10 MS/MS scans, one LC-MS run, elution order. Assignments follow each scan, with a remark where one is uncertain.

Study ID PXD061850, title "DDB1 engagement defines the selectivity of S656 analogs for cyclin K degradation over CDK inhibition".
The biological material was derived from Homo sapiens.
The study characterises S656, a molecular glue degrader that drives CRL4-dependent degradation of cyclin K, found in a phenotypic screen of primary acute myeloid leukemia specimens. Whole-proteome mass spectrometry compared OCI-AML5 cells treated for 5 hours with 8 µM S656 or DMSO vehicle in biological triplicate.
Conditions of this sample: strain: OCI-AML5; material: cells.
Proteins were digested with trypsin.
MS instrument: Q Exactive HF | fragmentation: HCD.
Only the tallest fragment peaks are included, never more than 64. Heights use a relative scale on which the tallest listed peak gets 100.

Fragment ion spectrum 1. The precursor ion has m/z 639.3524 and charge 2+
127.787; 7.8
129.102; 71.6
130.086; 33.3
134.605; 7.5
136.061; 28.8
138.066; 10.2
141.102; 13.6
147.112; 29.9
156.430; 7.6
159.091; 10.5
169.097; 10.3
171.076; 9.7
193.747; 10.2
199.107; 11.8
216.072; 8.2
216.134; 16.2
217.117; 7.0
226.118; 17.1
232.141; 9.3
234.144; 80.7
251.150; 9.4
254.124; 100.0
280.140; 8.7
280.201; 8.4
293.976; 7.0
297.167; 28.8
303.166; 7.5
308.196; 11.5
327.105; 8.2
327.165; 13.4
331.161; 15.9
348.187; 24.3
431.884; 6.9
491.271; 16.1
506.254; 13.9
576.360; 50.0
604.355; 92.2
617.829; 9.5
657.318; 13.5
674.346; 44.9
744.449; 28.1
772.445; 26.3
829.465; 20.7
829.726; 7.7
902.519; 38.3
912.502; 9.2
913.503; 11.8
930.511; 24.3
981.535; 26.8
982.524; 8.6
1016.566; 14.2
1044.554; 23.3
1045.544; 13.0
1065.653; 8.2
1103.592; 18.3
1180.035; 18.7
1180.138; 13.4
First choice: (+26)-NRPPLPAGTNSK
Confidence in the match: 0.90
Next best: none in contention
Assigned peaks: 129.102 -> y(1)-H2O; 130.086 -> y(1)-NH3; 141.102 -> int. PA-CO; 147.112 -> y(1); 169.097 -> int. PA; 216.134 -> y(2)-H2O; 217.117 -> y(2)-NH3; 226.118 -> int. PAG; 234.144 -> y(2); 280.140 -> b(2)-NH3; 297.167 -> b(2); 308.196 -> int. PPL; 327.165 -> int. PAGT; 331.161 -> y(3)-NH3; 348.187 -> y(3); 491.271 -> b(4); 506.254 -> y(5); 576.360 -> a(5); 604.355 -> b(5); 657.318 -> y(7)-NH3; 674.346 -> y(7); 744.449 -> a(7); 772.445 -> b(7); 829.465 -> b(8); 902.519 -> a(9); 912.502 -> b(9)-H2O; 930.511 -> b(9); 981.535 -> y(10); 1016.566 -> a(10); 1044.554 -> b(10)

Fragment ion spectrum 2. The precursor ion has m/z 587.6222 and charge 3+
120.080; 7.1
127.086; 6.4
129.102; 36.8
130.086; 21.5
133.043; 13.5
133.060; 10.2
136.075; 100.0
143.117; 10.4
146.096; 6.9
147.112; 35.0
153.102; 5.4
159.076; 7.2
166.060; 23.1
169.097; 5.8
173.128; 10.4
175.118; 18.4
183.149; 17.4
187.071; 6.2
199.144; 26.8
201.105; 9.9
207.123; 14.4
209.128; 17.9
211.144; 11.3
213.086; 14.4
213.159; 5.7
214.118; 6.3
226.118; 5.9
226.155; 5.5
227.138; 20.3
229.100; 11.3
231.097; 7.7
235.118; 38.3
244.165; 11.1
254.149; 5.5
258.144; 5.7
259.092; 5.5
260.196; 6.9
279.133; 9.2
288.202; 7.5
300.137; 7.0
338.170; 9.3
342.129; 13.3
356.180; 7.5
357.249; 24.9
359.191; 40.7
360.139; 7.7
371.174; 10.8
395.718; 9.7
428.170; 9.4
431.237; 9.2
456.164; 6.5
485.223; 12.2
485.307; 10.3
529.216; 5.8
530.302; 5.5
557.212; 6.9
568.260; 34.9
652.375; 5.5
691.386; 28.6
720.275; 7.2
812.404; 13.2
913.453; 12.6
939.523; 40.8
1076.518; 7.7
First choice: (+26)-VTEETVYTC(cam)TGHPLK
Confidence in the match: 0.90
Next best: none in contention
Assigned peaks: 129.102 -> y(1)-H2O; 130.086 -> y(1)-NH3; 133.043 -> immonium C(cam); 136.075 -> immonium Y; 147.112 -> y(1); 199.144 -> a(2); 209.128 -> b(2)-H2O; 227.138 -> b(2); 260.196 -> y(2); 338.170 -> b(3)-H2O; 342.129 -> int. TEE-H2O; 356.180 -> b(3); 357.249 -> y(3); 360.139 -> int. TEE; 456.164 -> int. C(cam)TGH; 485.223 -> b(4); 568.260 -> b(5)-H2O; 652.375 -> y(6); 812.404 -> y(7); 913.453 -> y(8); 1076.518 -> y(9)

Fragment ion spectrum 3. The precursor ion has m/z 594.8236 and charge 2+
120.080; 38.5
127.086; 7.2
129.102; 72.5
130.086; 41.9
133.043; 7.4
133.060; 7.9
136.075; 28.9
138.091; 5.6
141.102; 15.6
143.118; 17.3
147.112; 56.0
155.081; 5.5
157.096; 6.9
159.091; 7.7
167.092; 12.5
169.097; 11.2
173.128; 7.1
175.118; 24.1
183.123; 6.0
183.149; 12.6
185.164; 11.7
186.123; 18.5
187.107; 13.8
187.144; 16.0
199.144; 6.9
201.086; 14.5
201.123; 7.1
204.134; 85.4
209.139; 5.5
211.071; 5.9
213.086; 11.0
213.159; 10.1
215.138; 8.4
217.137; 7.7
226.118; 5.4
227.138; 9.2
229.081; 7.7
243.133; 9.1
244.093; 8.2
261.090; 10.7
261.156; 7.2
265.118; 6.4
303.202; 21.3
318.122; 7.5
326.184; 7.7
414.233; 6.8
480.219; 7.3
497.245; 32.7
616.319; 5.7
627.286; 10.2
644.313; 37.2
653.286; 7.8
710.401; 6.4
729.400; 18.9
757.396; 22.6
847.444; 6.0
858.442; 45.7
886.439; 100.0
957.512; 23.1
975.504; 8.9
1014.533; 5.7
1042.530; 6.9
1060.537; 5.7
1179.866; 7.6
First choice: (+26)-RANEFLEVGK
Confidence in the match: 0.85
Next best: none in contention
Assigned peaks: 120.080 -> immonium F; 129.102 -> y(1)-H2O; 130.086 -> y(1)-NH3; 147.112 -> y(1); 157.096 -> int. VG; 183.123 -> b(1); 186.123 -> y(2)-H2O; 187.107 -> y(2)-NH3; 204.134 -> y(2); 215.138 -> int. LE-CO; 243.133 -> int. LE; 244.093 -> int. NE; 303.202 -> y(3); 414.233 -> y(4)-H2O; 480.219 -> b(4)-NH3; 497.245 -> b(4); 616.319 -> a(5); 627.286 -> b(5)-NH3; 644.313 -> b(5); 729.400 -> a(6); 757.396 -> b(6); 858.442 -> a(7); 886.439 -> b(7); 1014.533 -> a(9); 1042.530 -> b(9)

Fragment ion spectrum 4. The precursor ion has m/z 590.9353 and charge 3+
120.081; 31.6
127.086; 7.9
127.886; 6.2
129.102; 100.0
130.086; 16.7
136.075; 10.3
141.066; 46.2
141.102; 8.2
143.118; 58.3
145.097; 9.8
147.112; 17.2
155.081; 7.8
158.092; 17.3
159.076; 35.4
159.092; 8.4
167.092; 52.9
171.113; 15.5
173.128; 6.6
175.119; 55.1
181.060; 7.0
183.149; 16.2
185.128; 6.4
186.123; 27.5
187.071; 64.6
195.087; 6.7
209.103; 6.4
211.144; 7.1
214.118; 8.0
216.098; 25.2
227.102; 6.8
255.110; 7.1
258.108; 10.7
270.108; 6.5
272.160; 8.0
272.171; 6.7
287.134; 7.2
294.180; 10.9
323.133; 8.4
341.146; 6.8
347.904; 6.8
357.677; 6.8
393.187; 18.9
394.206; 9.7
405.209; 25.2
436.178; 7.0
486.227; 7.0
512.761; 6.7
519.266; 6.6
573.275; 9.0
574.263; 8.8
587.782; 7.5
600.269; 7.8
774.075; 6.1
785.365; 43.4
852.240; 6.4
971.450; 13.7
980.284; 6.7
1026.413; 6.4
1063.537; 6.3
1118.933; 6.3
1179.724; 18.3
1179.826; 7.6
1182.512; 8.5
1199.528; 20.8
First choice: ADATNVNNWH(cam)WTER
Confidence in the match: 0.75
Next best: none in contention
Assigned peaks: 158.092 -> y(1)-NH3; 159.076 -> a(2); 159.092 -> immonium W; 175.119 -> y(1); 187.071 -> b(2); 258.108 -> b(3); 287.134 -> y(2)-NH3; 341.146 -> b(4)-H2O; 393.187 -> y(5)++; 405.209 -> y(3); 486.227 -> y(6)++; 573.275 -> y(4)-H2O; 574.263 -> y(4)-NH3; 600.269 -> y(8)++; 785.365 -> y(5); 971.450 -> y(6); 1182.512 -> y(8)-NH3; 1199.528 -> y(8)

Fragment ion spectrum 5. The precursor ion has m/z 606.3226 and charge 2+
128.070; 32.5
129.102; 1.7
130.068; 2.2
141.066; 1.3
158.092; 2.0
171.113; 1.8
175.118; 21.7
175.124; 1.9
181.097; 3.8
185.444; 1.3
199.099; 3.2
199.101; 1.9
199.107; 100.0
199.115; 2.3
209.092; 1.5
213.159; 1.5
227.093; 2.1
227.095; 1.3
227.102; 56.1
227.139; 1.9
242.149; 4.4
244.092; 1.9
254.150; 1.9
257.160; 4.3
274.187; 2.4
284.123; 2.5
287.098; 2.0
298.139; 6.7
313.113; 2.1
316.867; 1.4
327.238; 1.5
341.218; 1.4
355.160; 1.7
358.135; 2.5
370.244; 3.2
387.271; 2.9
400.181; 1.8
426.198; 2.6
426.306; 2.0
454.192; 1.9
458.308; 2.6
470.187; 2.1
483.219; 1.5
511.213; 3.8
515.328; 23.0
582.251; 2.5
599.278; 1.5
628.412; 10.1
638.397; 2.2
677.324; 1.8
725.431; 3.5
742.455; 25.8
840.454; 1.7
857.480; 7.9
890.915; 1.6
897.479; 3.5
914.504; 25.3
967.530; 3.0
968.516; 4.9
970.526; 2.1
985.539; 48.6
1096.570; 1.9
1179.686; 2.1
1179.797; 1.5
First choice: (+26)-AEAGDNLGALVR
Confidence in the match: 0.85
Next best: none in contention
Assigned peaks: 158.092 -> y(1)-NH3; 171.113 -> int. LG; 175.118 -> y(1); 199.107 -> a(2); 209.092 -> b(2)-H2O; 213.159 -> int. LV; 227.102 -> b(2); 242.149 -> int. LGA; 244.092 -> int. AGD; 257.160 -> y(2)-NH3; 274.187 -> y(2); 287.098 -> int. GDN; 298.139 -> b(3); 341.218 -> int. GALV; 355.160 -> b(4); 358.135 -> int. AGDN; 370.244 -> y(3)-NH3; 387.271 -> y(3); 400.181 -> int. GDNL; 458.308 -> y(4); 470.187 -> b(5); 515.328 -> y(5); 628.412 -> y(6); 725.431 -> y(7)-NH3; 742.455 -> y(7); 840.454 -> y(8)-NH3; 857.480 -> y(8); 897.479 -> y(9)-NH3; 914.504 -> y(9); 967.530 -> y(10)-H2O; 968.516 -> y(10)-NH3; 985.539 -> y(10); 1096.570 -> y(11)-H2O

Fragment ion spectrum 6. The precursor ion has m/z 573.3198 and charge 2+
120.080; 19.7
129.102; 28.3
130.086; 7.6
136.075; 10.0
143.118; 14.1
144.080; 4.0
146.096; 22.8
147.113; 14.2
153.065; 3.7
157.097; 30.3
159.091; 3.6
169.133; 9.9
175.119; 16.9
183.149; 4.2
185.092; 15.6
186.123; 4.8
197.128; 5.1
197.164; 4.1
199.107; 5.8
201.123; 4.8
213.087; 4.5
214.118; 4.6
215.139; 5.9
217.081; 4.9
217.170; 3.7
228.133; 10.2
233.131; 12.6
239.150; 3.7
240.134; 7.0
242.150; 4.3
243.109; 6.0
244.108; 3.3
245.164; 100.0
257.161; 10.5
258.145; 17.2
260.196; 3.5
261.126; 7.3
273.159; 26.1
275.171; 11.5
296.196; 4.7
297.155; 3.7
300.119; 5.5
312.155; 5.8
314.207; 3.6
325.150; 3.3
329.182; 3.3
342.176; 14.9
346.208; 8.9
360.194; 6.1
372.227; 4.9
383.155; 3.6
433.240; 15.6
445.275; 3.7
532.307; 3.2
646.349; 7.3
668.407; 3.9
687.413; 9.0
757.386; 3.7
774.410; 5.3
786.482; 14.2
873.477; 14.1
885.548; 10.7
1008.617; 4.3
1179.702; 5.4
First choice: (+26)-FVVQNVSAQK
Confidence in the match: 0.85
Next best: none in contention
Assigned peaks: 120.080 -> immonium F; 129.102 -> y(1)-H2O; 130.086 -> y(1)-NH3; 146.096 -> a(1); 147.113 -> y(1); 186.123 -> int. NV-CO; 214.118 -> int. NV; 228.133 -> int. VQ; 243.109 -> int. QN; 245.164 -> a(2); 257.161 -> y(2)-H2O; 258.145 -> y(2)-NH3; 273.159 -> b(2); 275.171 -> y(2); 329.182 -> y(3)-NH3; 342.176 -> int. VQN; 346.208 -> y(3); 372.227 -> b(3); 433.240 -> y(4); 532.307 -> y(5); 646.349 -> y(6); 757.386 -> y(7)-NH3; 774.410 -> y(7); 873.477 -> y(8)

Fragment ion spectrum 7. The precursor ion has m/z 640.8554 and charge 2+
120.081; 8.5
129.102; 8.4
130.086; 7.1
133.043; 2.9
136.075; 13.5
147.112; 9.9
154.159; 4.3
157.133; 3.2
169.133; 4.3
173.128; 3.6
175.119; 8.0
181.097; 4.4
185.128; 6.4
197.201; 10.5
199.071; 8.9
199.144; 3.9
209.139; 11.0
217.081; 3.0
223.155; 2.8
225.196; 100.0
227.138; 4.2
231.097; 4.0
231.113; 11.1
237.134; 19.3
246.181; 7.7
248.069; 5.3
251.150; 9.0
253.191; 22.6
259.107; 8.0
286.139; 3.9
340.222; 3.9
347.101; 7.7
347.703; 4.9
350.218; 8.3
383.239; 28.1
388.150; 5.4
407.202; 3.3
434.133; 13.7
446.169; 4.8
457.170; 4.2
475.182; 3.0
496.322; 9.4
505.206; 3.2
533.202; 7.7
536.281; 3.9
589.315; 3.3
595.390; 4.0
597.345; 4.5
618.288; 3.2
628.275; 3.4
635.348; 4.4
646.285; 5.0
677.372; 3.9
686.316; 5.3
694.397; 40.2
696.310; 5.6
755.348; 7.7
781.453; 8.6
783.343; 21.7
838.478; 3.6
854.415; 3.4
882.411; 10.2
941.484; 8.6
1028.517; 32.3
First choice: (+26)-ILSC(cam)GEVIHVK
Confidence in the match: 0.90
Next best: none in contention
Assigned peaks: 129.102 -> y(1)-H2O; 130.086 -> y(1)-NH3; 133.043 -> immonium C(cam); 147.112 -> y(1); 209.139 -> int. HV-CO; 223.155 -> int. IH-CO; 225.196 -> a(2); 237.134 -> int. HV; 246.181 -> y(2); 248.069 -> int. SC(cam); 251.150 -> int. IH; 253.191 -> b(2); 286.139 -> int. GEV; 340.222 -> b(3); 347.101 -> int. C(cam)GE; 350.218 -> int. VIH; 383.239 -> y(3); 434.133 -> int. SC(cam)GE; 446.169 -> int. C(cam)GEV; 496.322 -> y(4); 595.390 -> y(5); 686.316 -> b(6); 781.453 -> y(7); 941.484 -> y(8); 1028.517 -> y(9)

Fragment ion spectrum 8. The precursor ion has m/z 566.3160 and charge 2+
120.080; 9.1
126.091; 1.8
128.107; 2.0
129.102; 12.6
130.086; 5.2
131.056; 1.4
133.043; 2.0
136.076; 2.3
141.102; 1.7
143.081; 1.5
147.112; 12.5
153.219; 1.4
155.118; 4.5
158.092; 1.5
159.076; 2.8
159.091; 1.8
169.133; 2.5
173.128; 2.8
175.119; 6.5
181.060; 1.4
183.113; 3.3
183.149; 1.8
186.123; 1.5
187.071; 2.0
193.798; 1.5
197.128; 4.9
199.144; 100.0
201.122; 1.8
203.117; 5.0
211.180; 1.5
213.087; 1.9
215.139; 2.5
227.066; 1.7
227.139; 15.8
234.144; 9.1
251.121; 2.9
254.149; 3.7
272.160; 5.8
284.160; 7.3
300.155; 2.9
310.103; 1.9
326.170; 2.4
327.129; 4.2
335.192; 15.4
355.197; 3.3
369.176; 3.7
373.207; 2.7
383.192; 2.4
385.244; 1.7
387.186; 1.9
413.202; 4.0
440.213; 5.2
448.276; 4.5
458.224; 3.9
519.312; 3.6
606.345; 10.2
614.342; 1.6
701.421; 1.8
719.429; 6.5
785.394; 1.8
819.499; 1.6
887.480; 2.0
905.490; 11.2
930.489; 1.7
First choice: (+26)-SLGEISALTSK
Confidence in the match: 0.80
Next best: none in contention
Assigned peaks: 129.102 -> y(1)-H2O; 130.086 -> y(1)-NH3; 147.112 -> y(1); 159.076 -> int. SA; 173.128 -> int. IS-CO; 183.113 -> int. IS-H2O; 187.071 -> int. GE; 197.128 -> int. LT-H2O; 199.144 -> a(2); 201.122 -> int. IS; 215.139 -> int. LT; 227.139 -> b(2); 234.144 -> y(2); 254.149 -> int. ISA-H2O; 272.160 -> int. ISA; 284.160 -> b(3); 300.155 -> int. LGE; 335.192 -> y(3); 373.207 -> int. SALT; 385.244 -> int. ISAL; 387.186 -> int. GEIS; 413.202 -> b(4); 448.276 -> y(4); 519.312 -> y(5); 606.345 -> y(6); 701.421 -> y(7)-H2O; 719.429 -> y(7); 887.480 -> y(9)-H2O; 905.490 -> y(9)

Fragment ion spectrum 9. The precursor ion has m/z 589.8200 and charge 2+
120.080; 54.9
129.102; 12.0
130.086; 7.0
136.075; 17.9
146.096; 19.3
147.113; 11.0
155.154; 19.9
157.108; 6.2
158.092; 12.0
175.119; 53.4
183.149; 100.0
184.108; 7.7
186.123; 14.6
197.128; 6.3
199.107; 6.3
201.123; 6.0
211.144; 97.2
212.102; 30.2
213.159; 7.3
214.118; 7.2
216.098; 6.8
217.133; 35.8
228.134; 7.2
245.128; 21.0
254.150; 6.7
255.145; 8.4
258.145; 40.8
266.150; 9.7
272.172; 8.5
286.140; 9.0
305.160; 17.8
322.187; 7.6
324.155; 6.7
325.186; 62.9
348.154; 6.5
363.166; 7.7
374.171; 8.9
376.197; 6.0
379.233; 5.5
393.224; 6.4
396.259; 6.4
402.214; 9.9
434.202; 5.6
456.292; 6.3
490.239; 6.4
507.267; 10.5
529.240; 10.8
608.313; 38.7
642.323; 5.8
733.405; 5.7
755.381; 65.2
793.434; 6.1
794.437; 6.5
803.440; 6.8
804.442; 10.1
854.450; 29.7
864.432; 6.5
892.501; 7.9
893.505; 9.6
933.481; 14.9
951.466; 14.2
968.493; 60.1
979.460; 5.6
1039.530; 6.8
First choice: (+26)-IANVFTNAFR
Confidence in the match: 0.85
Next best: none in contention
Assigned peaks: 120.080 -> immonium F; 157.108 -> y(1)-H2O; 158.092 -> y(1)-NH3; 175.119 -> y(1); 183.149 -> a(2); 186.123 -> int. NV-CO; 211.144 -> b(2); 214.118 -> int. NV; 216.098 -> int. TN; 305.160 -> y(2)-NH3; 322.187 -> y(2); 325.186 -> b(3); 363.166 -> int. FTN; 376.197 -> y(3)-NH3; 393.224 -> y(3); 434.202 -> int. FTNA; 490.239 -> y(4)-NH3; 507.267 -> y(4); 608.313 -> y(5); 755.381 -> y(6); 854.450 -> y(7); 951.466 -> y(8)-NH3; 968.493 -> y(8); 1039.530 -> y(9)

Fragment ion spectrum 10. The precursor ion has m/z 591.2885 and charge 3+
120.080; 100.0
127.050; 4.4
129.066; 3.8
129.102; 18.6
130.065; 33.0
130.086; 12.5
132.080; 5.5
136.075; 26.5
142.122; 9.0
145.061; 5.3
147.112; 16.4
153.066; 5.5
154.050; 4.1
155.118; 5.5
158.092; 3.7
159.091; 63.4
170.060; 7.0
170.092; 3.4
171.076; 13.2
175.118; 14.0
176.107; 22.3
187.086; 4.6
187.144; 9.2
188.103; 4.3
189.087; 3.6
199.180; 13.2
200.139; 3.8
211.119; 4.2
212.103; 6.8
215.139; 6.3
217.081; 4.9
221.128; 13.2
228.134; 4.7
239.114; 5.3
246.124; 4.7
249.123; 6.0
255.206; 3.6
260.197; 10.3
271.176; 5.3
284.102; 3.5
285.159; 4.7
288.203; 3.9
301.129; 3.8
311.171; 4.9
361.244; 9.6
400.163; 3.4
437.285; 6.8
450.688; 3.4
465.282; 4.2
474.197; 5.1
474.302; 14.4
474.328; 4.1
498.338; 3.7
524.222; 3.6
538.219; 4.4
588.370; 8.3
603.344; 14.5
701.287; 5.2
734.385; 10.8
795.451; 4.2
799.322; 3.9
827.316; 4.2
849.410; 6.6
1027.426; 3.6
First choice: (+26)-FKLEESYDMESVLR
Confidence in the match: 0.35
Next best: none in contention
Assigned peaks: 120.080 -> immonium F; 136.075 -> immonium Y; 158.092 -> y(1)-NH3; 175.118 -> y(1); 271.176 -> y(2)-NH3; 285.159 -> b(2)-NH3; 288.203 -> y(2); 474.302 -> y(4); 603.344 -> y(5); 734.385 -> y(6); 849.410 -> y(7)